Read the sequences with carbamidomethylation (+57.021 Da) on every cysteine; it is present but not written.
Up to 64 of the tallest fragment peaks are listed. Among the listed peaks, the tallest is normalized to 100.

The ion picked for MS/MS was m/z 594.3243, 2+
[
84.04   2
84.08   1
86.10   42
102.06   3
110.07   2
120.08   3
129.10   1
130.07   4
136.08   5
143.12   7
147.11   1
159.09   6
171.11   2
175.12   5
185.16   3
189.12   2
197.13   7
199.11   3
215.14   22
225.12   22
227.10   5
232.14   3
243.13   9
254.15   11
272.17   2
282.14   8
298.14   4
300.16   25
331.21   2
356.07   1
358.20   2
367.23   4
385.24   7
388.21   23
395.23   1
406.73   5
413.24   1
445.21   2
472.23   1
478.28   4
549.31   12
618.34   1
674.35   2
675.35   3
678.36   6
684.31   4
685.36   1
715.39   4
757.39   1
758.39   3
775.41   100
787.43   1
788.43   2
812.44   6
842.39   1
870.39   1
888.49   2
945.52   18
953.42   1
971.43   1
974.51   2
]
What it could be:
- ELGLPEAFVGR | firm
PTMs: none | Chemical formula: C54H86N14O16 | Calculated mass: 1186.6346 Da | Precursor mass error: -0.5 ppm | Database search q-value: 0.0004 | Measured neutral mass: 1186.634 Da
Assigned peaks: 175.12 is y1 +R; 232.14 is y2 +G; 331.21 is y3 +V; 478.28 is y4 +F; 549.31 is y5 +A; 678.36 is y6 +E; 775.41 is y7 +P; 388.21 is y7²⁺; 888.49 is y8 +L; 945.52 is y9 +G; 243.13 is b2 +EL; 300.16 is b3 +G; 413.24 is b4 +L; 757.39 is y7-H2O; 758.39 is y7-NH3; 225.12 is b2-H2O; 282.14 is b3-H2O; 395.23 is b4-H2O; 102.06 is a1; 215.14 is a2; 385.24 is a4; 143.12 is int. LG-CO; 171.11 is int. LG; 199.11 is int. PE-CO; 227.10 is int. PE; 298.14 is int. PEA; 445.21 is int. PEAF; 84.04 is immonium E-H2O; 86.10 is immonium L/I; 120.08 is immonium F
Probable co-eluting peptide: REWPDWTPPAQMLR, 3+, precursor 594.96. Ions: 472.23 is b3; 618.34 is y5; 684.31 is b5; 715.39 is y6; 812.44 is y7; 870.39 is b6; 971.43 is b7

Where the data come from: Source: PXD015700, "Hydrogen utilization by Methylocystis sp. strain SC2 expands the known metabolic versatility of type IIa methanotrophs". Organism of origin: Methylocystis hydrogenophila. Conditions of this sample: strain: SC2; material: cells. Digestion enzyme: trypsin. The mass spectrometer was Q Exactive.